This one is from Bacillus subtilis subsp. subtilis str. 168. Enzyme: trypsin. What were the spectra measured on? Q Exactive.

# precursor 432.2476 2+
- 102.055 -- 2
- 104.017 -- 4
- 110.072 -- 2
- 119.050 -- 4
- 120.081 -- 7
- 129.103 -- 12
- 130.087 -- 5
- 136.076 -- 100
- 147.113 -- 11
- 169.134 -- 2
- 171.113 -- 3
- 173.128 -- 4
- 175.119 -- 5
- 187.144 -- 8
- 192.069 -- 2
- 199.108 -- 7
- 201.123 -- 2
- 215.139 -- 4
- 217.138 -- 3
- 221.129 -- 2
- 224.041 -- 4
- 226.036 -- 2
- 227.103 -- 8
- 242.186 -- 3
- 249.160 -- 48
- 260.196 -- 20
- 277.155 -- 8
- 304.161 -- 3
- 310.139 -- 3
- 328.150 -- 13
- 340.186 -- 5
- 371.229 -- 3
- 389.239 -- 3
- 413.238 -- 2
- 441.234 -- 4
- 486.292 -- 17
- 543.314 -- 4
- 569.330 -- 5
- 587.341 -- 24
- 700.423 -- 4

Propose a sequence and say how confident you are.
#1 YITPELK, very high

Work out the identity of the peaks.
147.113 y1+, 260.196 y2+, 389.239 y3+, 486.292 y4+, 587.341 y5+, 700.423 y6+, 277.155 b2+, 129.103 y1-H2O+, 130.087 y1-NH3+, 242.186 y2-H2O+, 371.229 y3-H2O+, 569.330 y5-H2O+, 249.160 a2+, 171.113 internal TP-CO, 187.144 internal IT-CO, 199.108 internal TP, 215.139 internal IT, 227.103 internal PE, 310.139 internal TPE-H2O, 328.150 internal TPE, 340.186 internal PEL, 441.234 internal ITPE, 102.055 Imm-E, 136.076 Imm-Y

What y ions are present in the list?
y1, y2, y3, y4, y5 and y6.